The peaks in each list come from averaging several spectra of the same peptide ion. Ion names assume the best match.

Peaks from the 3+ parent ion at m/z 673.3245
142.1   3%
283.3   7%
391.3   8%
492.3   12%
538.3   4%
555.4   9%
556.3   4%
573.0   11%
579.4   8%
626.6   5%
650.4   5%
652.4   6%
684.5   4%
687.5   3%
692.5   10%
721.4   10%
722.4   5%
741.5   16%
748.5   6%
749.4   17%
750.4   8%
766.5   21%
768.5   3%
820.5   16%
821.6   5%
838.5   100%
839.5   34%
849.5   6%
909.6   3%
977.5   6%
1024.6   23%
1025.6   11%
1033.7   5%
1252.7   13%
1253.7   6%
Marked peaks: y5+ at 555.4, y6+ +E at 684.5, y7+ +G at 741.5, y8+ +P at 838.5, y9+ +W at 1024.6, y11+ +PM at 1252.7, b3+ +VQY at 391.3, b5+ +FN at 652.4, b6+ +N at 766.5, y8-H2O+ at 820.5, b6-H2O+ at 748.5, b6-NH3+ at 749.4, b8-NH3+ at 977.5, y5+ 13C at 556.3, b6-NH3+ 13C at 750.4, y8+ 13C at 839.5, y9+ 13C at 1025.6, y11+ 13C at 1253.7
Leading candidate: VQYFNNPMWPGEAHSLK [0.99]
Monoisotopic mass: 2016.9516 Da
Matched intensity: 75%
Bonds covered: 8 of 16

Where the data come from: Sample species: Zea mays. MS2 fragmentation method: HCD. Fragment tolerance: 0.5 m/z.